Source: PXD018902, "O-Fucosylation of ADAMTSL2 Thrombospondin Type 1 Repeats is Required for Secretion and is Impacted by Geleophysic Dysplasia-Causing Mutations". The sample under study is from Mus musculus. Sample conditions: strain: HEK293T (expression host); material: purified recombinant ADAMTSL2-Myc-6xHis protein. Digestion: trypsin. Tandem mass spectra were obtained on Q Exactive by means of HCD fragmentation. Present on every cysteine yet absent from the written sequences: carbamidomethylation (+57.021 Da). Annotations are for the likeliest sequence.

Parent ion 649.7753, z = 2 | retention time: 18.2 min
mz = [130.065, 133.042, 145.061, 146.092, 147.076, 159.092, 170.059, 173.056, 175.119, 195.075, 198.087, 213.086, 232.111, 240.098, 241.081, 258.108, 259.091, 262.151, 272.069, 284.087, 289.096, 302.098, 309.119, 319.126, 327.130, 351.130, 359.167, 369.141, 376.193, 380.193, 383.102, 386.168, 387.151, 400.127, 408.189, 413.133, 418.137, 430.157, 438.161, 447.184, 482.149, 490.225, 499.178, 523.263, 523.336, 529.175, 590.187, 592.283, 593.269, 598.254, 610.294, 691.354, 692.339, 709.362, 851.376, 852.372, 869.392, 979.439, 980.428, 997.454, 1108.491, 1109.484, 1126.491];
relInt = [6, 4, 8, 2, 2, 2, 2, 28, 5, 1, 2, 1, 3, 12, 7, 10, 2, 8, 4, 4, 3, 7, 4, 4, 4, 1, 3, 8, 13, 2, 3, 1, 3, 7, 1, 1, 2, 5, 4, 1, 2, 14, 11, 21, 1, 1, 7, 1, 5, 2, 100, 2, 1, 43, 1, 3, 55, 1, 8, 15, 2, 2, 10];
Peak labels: 133.042: immonium C(cam) | 145.061: a1+ | 173.056: b1+ | 175.119: y1+ | 240.098: EQ-H2O internal | 258.108: EQ internal | 262.151: y2+ | 284.087: b2-H2O+ | 289.096: QC internal | 302.098: b2+ | 359.167: y3-NH3+ | 376.193: y3+ | 400.127: EQC-H2O internal | 413.133: b3-NH3+ | 418.137: EQC internal | 430.157: b3+ | 490.225: y8-H2O++ | 523.263: y4+ | 590.187: b4+ | 592.283: y5-H2O+ | 593.269: y5-NH3+ | 610.294: y5+ | 691.354: y6-H2O+ | 692.339: y6-NH3+ | 709.362: y6+ | 851.376: y7-H2O+ | 852.372: y7-NH3+ | 869.392: y7+ | 979.439: y8-H2O+ | 980.428: y8-NH3+ | 997.454: y8+ | 1108.491: y9-H2O+ | 1126.491: y9+
Proposed sequence: [Carbamyl]-EEQCVSFNSR [fairly confident]
Monoisotopic mass: 1297.5357 Da
Share of listed intensity explained: 82%
Observed mass: 1297.536 Da